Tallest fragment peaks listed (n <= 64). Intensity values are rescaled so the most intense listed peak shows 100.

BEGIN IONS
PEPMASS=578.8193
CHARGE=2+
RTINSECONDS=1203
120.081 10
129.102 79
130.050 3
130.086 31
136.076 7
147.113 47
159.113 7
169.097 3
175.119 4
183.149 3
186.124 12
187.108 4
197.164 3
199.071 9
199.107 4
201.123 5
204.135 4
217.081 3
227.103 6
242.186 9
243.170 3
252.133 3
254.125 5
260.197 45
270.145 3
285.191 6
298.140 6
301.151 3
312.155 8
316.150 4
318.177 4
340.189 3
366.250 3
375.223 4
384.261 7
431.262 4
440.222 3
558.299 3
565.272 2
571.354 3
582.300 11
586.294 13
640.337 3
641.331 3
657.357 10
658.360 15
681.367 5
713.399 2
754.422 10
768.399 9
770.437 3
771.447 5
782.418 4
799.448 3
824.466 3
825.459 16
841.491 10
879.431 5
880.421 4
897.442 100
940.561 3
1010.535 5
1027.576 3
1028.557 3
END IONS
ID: [+42.0106]-SSVNRPVDLK [firm, 99%]
Modified residues: acetylation on the N-terminus | Elemental formula: C49H85N15O17 | Monoisotopic mass: 1155.6248 Da | Precursor mass error: -0.6 ppm | Cleavages seen: 7 of 9 | Protein: Uncharacterized protein (AA0117_g10769, A0A177DVY5) | Protein positions: 2-11 | Neutral mass: 1155.624 Da | Residues whose order the peaks leave open: N4-R5, P6-V7
Annotated peaks: 129.102 y1-H2O, 130.050 b1, 130.086 y1-NH3, 147.113 y1, 159.113 int(SV-CO), 169.097 int(SV-H2O), 187.108 int(SV), 199.071 b2-H2O, 217.081 b2, 242.186 y2-H2O, 243.170 y2-NH3, 260.197 y2, 298.140 b3-H2O, 301.151 int(SVN), 312.155 int(PVD), 316.150 b3, 375.223 y3, 440.222 b8-H2O^2, 558.299 a5, 586.294 b5, 754.422 a7, 782.418 b7, 824.466 y7-NH3, 841.491 y7, 879.431 b8-H2O, 880.421 b8-NH3, 897.442 b8, 940.561 y8, 1010.535 b9

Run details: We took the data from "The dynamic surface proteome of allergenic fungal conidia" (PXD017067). Experimental condition: organism: Alternaria alternata; material: resting conidia. Proteolysis was carried out with trypsin. Spectra from Q Exactive.